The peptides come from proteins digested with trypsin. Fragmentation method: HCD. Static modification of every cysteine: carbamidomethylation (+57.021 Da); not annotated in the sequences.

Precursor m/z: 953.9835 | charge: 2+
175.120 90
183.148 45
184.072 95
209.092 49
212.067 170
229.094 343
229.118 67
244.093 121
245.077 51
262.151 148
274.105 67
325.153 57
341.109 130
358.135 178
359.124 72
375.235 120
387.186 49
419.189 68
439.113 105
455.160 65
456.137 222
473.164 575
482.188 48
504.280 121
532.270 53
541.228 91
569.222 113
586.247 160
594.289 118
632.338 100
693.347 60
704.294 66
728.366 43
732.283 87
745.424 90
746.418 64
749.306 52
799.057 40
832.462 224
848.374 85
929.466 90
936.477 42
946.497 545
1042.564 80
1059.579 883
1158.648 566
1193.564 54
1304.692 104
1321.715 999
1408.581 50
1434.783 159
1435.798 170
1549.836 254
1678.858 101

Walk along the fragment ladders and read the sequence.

Converting the precursor at m/z 953.9835 (2+) to neutral mass gives 1905.952 Da.

Stepping through the y ions from the C-terminus, beginning from water plus a proton (19.018):
y1 175.120: +156.102 = R
y2 262.151: +87.031 = S
y3 375.235: +113.084 = L/I
y4 504.280: +129.045 = E
y5 632.338: +128.058 = Q
y6 745.424: +113.086 = L/I
y7 832.462: +87.038 = S
y8 946.497: +114.035 = N
y9 1059.579: +113.082 = L/I
y10 1158.648: +99.069 = V
y11 1321.715: +163.067 = Y
y12 1434.783: +113.068 = L/I
y14 1678.858: +244.075 = tentatively D + E, or M(+15.99) + P, order unknown
Remaining mass between the last y ion and MH+: 228.10 = tentatively D + L/I, or E + V, or M + P, or N + N, order unknown

Reading the b ions from the N-terminus, with a proton (1.007) as the start:
b2 229.094: +228.087 = tentatively M + P, or N + N, order unknown
b3 358.135: +129.041 = E
b4 473.164: +115.029 = D
b5 586.247: +113.083 = L/I
b6 749.306: +163.059 = Y
b7 848.374: +99.068 = V

From these steps alone: <228.087>EDLYVLNSLQELSR. Read L as L or I.

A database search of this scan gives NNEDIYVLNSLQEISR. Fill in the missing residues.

228.087 = NN (calculated 228.086)
Whole peptide: calculated 1905.943 Da, measured 1905.952.

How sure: 99%
Assignments: y1 at 175.120 | y2 at 262.151 | y3 at 375.235 | y4 at 504.280 | y5 at 632.338 | y6 at 745.424 | y7 at 832.462 | y8 at 946.497 | y9 at 1059.579 | y10 at 1158.648 | y11 at 1321.715 | y12 at 1434.783 | y13 at 1549.836 | y14 at 1678.858 | b2 at 229.094 | b3 at 358.135 | b4 at 473.164 | b5 at 586.247 | b6 at 749.306 | b7 at 848.374 | y8-NH3 at 929.466 | y9-NH3 at 1042.564 | y11-NH3 at 1304.692 | b2-NH3 at 212.067 | b3-NH3 at 341.109 | b4-H2O at 455.160 | b4-NH3 at 456.137 | b5-NH3 at 569.222 | b6-NH3 at 732.283 | internal DI at 229.118 | internal NE at 244.093 | internal ED at 245.077 | y12 iso1 at 1435.798